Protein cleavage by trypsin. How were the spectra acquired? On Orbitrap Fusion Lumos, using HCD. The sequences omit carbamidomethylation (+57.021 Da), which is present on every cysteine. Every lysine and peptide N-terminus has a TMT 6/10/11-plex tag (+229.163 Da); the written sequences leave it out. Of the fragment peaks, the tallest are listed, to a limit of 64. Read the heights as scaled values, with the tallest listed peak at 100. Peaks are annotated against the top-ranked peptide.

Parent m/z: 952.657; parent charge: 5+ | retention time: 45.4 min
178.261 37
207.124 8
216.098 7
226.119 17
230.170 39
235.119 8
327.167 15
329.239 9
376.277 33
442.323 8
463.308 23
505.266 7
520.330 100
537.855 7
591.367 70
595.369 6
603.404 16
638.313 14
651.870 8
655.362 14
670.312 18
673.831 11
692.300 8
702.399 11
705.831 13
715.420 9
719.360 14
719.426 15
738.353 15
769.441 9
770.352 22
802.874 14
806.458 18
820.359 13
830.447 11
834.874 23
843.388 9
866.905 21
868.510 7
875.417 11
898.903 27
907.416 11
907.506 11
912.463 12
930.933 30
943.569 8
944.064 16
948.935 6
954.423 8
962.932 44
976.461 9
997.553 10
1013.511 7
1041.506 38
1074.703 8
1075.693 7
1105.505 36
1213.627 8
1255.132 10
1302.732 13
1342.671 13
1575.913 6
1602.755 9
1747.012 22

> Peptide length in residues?
36 amino acid residues.

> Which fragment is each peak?
376.28 [y1], 463.31 [y2], 520.33 [y3], 591.37 [y4], 719.43 [y5], 806.46 [y6], 907.51 [y7], 1255.13 [y19^2], 505.27 [b2], 719.36 [b4], 976.46 [b6], 1105.51 [b7], 670.31 [b9^2], 705.83 [b10^2], 770.35 [b11^2], 834.87 [b12^2], 898.90 [b13^2], 962.93 [b14^2], 702.40 [y5-NH3], 655.36 [b4-CH4SO], 912.46 [b6-CH4SO], 1041.51 [b7-CH4SO], 954.42 [b14-NH3^2], 207.12 [int PH-CO], 216.10 [int SQ], 226.12 [int QP], 235.12 [int PH], 327.17 [int PQT], 692.30 [int PHAEEQ], 769.44 [int PAENK], 868.51 [int PAENKV], 230.17 [intact tag]

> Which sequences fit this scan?
  M[Oxidation]QVDQEEPHAEEQQPQTPAENKVESEEMETSQAGSK, almost certain
Probable co-eluting peptide: VLSADDKNNIK, 2+, precursor 952.58. Ions: 442.32 [b2], 603.40 [y3], 715.42 [b5], 830.45 [b6], 1074.70 [y5], 1575.91 [y10]